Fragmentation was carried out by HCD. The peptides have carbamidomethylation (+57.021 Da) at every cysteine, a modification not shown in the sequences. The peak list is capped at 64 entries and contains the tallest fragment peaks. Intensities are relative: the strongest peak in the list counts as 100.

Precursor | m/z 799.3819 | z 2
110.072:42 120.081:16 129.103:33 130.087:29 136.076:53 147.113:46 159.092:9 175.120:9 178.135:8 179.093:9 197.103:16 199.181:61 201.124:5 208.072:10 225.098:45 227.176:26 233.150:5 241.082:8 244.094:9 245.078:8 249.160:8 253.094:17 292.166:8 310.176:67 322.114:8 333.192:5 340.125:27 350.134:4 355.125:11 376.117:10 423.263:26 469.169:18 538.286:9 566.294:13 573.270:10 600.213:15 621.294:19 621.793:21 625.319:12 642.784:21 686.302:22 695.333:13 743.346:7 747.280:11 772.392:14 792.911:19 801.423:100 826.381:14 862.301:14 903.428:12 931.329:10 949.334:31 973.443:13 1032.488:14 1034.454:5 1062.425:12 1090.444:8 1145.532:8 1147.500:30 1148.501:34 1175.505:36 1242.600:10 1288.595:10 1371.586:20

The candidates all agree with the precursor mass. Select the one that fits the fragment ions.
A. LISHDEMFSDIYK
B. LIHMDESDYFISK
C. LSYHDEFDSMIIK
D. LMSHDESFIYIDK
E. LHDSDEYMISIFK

Pick A, LISHDEMFSDIYK.

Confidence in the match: 0.99
Fragment annotation: 147.113 y_1 +K, 310.176 y_2 +Y, 423.263 y_3 +I, 538.286 y_4 +D, 625.319 y_5 +S, 772.392 y_6 +F, 903.428 y_7 +M, 1032.488 y_8 +E, 1147.500 y_9 +D, 642.784 y_10(2+) +H, 1371.586 y_11 +S, 686.302 y_11(2+), 227.176 b_2 +LI, 566.294 b_5 +SHD, 695.333 b_6 +E, 826.381 b_7 +M, 973.443 b_8 +F, 1175.505 b_10 +SD, 1288.595 b_11 +I, 129.103 y_1-H2O, 130.087 y_1-NH3, 292.166 y_2-H2O, 199.181 a_2, 197.103 SH-CO internal, 201.124 IS internal, 225.098 SH internal, 245.078 DE internal, 253.094 HD internal, 322.114 SHD-H2O internal, 340.125 SHD internal, 350.134 FSD internal, 376.117 DEM internal, 469.169 SHDE internal, 110.072 imm. H, 120.081 imm. F, 136.076 imm. Y, 1148.501 y_9 M+1